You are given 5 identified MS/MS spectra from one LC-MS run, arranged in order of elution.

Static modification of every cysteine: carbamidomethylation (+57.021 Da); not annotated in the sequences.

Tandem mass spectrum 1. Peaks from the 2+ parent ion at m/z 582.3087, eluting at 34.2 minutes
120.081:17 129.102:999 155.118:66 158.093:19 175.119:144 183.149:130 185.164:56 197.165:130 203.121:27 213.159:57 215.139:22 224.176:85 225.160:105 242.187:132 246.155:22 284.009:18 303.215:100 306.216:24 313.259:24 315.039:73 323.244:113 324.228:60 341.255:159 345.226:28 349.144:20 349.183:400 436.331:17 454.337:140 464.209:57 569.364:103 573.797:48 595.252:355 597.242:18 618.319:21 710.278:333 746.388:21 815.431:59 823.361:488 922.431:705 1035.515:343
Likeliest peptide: KLVLDMDSSR
Certainty: confident, 99%
Calculated mass: 1162.6016 Da | Source protein: Rho GTPase-activating protein 44 (ARHGAP44, Q17R89) | Precursor neutral mass: 1162.603 Da
Peaks accounted for:
158.093,y1-NH3
175.119,y1
185.164,internal LV-CO
213.159,internal LV
224.176,b2-H2O
225.160,b2-NH3
242.187,b2
313.259,a3
323.244,b3-H2O
324.228,b3-NH3
341.255,b3
349.183,y3
436.331,b4-H2O
454.337,b4
464.209,y4
569.364,b5
573.797,p-NH3++
595.252,y5
710.278,y6
815.431,b7
823.361,y7
922.431,y8
1035.515,y9

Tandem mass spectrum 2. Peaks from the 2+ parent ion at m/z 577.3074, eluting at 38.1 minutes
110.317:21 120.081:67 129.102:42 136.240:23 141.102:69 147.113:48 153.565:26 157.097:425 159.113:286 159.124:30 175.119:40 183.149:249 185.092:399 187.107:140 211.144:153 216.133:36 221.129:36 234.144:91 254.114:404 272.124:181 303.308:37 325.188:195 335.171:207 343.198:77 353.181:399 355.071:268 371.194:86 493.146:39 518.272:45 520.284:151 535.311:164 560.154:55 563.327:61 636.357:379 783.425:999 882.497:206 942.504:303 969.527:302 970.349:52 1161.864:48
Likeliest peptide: SPSVFTSTLSK
Certainty: confident, 99%
Calculated mass: 1152.6027 Da | Source protein: Rho GTPase-activating protein 44 (ARHGAP44, Q17R89) | Precursor neutral mass: 1152.600 Da
Peaks accounted for:
120.081,imm F
129.102,y1-H2O
147.113,y1
157.097,a2
159.113,internal SV-CO
185.092,b2
187.107,internal SV
216.133,y2-H2O
234.144,y2
254.114,b3-H2O
272.124,b3
343.198,a4
353.181,b4-H2O
371.194,b4
535.311,y5
636.357,y6
783.425,y7
882.497,y8
969.527,y9

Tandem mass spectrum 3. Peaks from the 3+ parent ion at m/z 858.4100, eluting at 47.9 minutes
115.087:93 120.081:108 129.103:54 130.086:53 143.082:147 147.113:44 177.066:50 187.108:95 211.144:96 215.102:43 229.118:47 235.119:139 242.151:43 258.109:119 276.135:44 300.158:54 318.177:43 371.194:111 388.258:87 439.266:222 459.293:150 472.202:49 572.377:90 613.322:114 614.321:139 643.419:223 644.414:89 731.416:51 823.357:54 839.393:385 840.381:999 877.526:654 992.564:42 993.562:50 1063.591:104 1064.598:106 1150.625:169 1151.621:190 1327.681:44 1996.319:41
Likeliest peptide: [+42.0106]-LDCCVVDVQEYSADPHAIAGALK
Certainty: probable, 90%
Calculated mass: 2572.1938 Da | Source protein: Rho GTPase-activating protein 44 (ARHGAP44, Q17R89) | Precursor neutral mass: 2572.208 Da
Peaks accounted for:
129.103,y1-H2O
130.086,y1-NH3
147.113,y1
242.151,internal IAG
388.258,y4
439.266,y9++
459.293,y5
472.202,internal DVQE
572.377,y6
643.419,y7
877.526,y9
992.564,y10
993.562,y10 isotope
1063.591,y11
1064.598,y11 isotope
1150.625,y12
1151.621,y12 isotope

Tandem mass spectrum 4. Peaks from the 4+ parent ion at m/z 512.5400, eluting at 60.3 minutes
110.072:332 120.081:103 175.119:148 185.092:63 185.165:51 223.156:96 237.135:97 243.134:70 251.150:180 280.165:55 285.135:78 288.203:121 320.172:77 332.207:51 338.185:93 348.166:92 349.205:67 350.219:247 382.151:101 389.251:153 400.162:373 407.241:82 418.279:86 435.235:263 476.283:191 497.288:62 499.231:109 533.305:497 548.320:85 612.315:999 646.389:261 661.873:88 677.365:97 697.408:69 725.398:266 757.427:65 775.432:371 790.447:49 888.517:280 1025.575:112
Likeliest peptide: LVHFDIPSIHIELGSTLR
Certainty: confident, 98%
Calculated mass: 2046.1262 Da | Source protein: Rho GTPase-activating protein 44 (ARHGAP44, Q17R89) | Precursor neutral mass: 2046.131 Da
Peaks accounted for:
110.072,imm H
120.081,imm F
175.119,y1
185.092,internal PS
185.165,a2
223.156,internal IH-CO
237.135,internal VH
243.134,internal IE
251.150,internal IH
285.135,internal HF
288.203,y2
320.172,internal SIH-H2O
332.207,b3-H2O
338.185,internal SIH
350.219,b3
389.251,y3
400.162,internal HFD
435.235,internal PSIH
476.283,y4
497.288,b4
499.231,internal VHFD
533.305,y5
548.320,internal PSIHI
612.315,b5
646.389,y6
661.873,y12++
677.365,internal PSIHIE
697.408,a6
725.398,b6
757.427,y7-H2O
775.432,y7
888.517,y8
1025.575,y9

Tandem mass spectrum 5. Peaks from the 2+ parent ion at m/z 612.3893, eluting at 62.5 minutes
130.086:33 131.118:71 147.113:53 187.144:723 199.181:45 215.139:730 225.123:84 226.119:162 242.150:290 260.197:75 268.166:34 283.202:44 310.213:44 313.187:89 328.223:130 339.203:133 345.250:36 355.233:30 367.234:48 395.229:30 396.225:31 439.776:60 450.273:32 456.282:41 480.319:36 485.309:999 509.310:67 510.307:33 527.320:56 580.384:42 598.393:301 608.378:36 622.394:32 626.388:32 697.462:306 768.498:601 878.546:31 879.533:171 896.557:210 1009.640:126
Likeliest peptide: TLLQAVLPQIK
Certainty: confident, 99%
Calculated mass: 1222.7649 Da | Source protein: Rho GTPase-activating protein 44 (ARHGAP44, Q17R89) | Precursor neutral mass: 1222.764 Da
Peaks accounted for:
130.086,y1-NH3
147.113,y1
187.144,a2
215.139,b2
226.119,internal PQ
242.150,internal LQ
260.197,y2
310.213,b3-H2O
313.187,internal LQA
328.223,b3
339.203,internal LPQ
355.233,internal LLQ
456.282,b4
485.309,y4
509.310,b5-H2O
527.320,b5
598.393,y5
608.378,b6-H2O
626.388,b6
697.462,y6
768.498,y7
879.533,y8-NH3
896.557,y8
1009.640,y9

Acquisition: The material is from Homo sapiens. The fragments were produced by HCD.